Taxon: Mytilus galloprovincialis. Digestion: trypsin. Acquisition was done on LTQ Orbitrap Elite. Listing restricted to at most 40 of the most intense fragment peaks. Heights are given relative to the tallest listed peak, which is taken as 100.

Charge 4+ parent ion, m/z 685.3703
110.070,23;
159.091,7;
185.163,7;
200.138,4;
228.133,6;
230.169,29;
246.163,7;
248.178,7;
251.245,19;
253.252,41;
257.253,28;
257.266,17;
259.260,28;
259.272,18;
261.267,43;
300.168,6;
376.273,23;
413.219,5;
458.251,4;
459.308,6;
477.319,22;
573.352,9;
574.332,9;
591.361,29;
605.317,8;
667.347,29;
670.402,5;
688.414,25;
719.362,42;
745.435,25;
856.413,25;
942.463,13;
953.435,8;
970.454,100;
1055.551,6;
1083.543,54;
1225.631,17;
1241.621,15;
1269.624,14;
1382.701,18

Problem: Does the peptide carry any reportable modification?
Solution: Yes, it bears a TMT 6/10/11-plex tag on the N-terminus and a TMT 6/10/11-plex tag on K20.

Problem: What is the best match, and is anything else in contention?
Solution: (+229.16)-NNFNHNIWIVIGDNLGPNTK(+229.16)
Match probability: 99%

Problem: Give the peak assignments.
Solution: 110.070 imm. H, 159.091 imm. W, 200.138 internal-NI-CO, 228.133 internal-NI, 230.169 intact tag, 300.168 internal-IW, 376.273 y1, 458.251 b2, 459.308 y2-H2O, 477.319 y2, 573.352 y3-H2O, 574.332 y3-NH3, 591.361 y3, 605.317 b3, 670.402 y4-H2O, 688.414 y4, 719.362 b4, 745.435 y5, 856.413 b5, 942.463 a6, 953.435 b6-NH3, 970.454 b6, 1055.551 a7, 1083.543 b7, 1241.621 a8, 1269.624 b8, 1382.701 b9

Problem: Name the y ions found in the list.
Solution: y1, y2, y3, y4 and y5.

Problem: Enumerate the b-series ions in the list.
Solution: b2, b3, b4, b5, b6, b7, b8 and b9.

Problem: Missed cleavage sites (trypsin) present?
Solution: Zero.

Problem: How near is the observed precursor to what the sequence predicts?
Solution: Expected m/z 685.3749; deviation -6.7 ppm.